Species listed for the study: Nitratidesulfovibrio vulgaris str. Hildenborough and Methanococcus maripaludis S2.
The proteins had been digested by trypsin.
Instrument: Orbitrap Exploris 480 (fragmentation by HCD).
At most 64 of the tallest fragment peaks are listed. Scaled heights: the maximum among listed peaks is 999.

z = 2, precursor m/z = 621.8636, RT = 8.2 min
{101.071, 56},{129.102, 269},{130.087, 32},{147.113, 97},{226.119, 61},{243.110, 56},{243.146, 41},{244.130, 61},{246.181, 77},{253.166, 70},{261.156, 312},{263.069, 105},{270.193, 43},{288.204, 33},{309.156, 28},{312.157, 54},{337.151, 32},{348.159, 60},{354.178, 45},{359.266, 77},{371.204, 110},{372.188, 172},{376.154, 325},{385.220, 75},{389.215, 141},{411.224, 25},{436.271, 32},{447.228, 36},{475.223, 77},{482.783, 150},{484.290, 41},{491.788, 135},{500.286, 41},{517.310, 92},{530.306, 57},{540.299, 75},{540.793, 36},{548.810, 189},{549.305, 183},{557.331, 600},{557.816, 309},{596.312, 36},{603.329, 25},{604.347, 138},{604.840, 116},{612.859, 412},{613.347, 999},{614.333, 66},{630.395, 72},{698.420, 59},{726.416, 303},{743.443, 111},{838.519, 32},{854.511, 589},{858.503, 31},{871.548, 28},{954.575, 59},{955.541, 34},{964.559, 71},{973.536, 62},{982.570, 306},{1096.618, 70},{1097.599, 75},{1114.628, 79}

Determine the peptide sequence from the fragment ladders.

For precursor m/z 621.8636 and charge 2+: neutral mass 1241.713 Da.

We read the y series from the C-terminus, starting from water plus a proton (19.018):
y1 147.113: +128.095 = K
y2 261.156: +114.043 = N
y3 389.215: +128.059 = Q
y4 517.310: +128.095 = K
y5 630.395: +113.085 = L/I
y7 858.503: +228.108 = possibly D + L/I, or E + V, or M + P (order not shown)
y8 973.536: +115.033 = D
Beyond the last y ion, up to the whole peptide (MH+): 269.18 = possibly L/I + R (order not shown)

We read the b series from the N-terminus, starting from a proton (1.007):
b2 270.193: +269.186 = possibly L/I + R (order not shown)
b3 385.220: +115.027 = D
b4 484.290: +99.070 = V
b6 726.416: +242.126 = possibly E + L/I, or K + N (order not shown)
b7 854.511: +128.095 = K
b8 982.570: +128.059 = Q
b9 1096.618: +114.048 = N
MH+ less water exceeds the last b ion by 128.09, corresponding to K

From b 484.290, y 630.395 and the neutral mass: 129.04 = E

Together the steps give [gap 269.186]DVELKQNK, with each open stretch written as its mass. L = Leu or Ile.

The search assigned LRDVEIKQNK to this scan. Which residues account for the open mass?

269.186 = LR (calculated 269.185)
Its calculated mass is 1241.709 Da, and the precursor gives 1241.713.

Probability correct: 0.99
Peaks accounted for: 147.113 y1, 261.156 y2, 389.215 y3, 517.310 y4, 630.395 y5, 858.503 y7, 973.536 y8, 270.193 b2, 385.220 b3, 484.290 b4, 726.416 b6, 854.511 b7, 982.570 b8, 491.788 b8^2, 1096.618 b9, 548.810 b9^2, 129.102 y1-18, 130.087 y1-17, 243.146 y2-18, 244.130 y2-17, 371.204 y3-18, 372.188 y3-17, 500.286 y4-17, 253.166 b2-17, 964.559 b8-18, 482.783 b8-18^2, 540.299 b9-17^2, 698.420 a6, 954.575 a8, 612.859 p-18^2, 613.347 p-17^2, 243.110 int QN, 101.071 Imm-Q